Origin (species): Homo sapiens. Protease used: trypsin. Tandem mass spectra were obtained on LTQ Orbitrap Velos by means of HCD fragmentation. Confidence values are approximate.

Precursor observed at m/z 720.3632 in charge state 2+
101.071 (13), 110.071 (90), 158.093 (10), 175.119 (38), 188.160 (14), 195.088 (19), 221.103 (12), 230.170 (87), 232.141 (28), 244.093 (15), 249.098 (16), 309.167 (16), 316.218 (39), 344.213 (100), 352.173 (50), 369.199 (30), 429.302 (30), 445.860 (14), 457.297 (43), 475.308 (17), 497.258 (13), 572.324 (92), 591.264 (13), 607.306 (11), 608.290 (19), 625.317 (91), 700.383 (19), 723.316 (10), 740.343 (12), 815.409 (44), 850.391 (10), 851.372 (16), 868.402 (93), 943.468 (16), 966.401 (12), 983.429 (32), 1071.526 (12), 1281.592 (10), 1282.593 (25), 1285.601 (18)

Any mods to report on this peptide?
Yes, specifically a TMT 6/10/11-plex tag on the N-terminus and deamidation on N3.

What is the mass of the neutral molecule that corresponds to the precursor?
By the relation M = (m/z − 1.00728) × 2, M is 1438.712 Da.

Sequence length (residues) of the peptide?
Residue count: 10.

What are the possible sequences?
[TMT6plex]-NLN[Deamidated]QDQQHGR (secure, 99%)

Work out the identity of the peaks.
101.071 is imm. Q | 110.071 is imm. H | 158.093 is y1-NH3 | 175.119 is y1 | 195.088 is int HG | 230.170 is intact tag | 232.141 is y2 | 244.093 is int N[Deamidated]Q | 316.218 is a1 | 344.213 is b1 | 352.173 is y3-NH3 | 369.199 is y3 | 429.302 is a2 | 457.297 is b2 | 497.258 is y4 | 572.324 is b3 | 608.290 is y5-NH3 | 625.317 is y5 | 700.383 is b4 | 723.316 is y6-NH3 | 740.343 is y6 | 815.409 is b5 | 850.391 is y7-H2O | 851.372 is y7-NH3 | 868.402 is y7 | 943.468 is b6 | 966.401 is y8-NH3 | 983.429 is y8 | 1071.526 is b7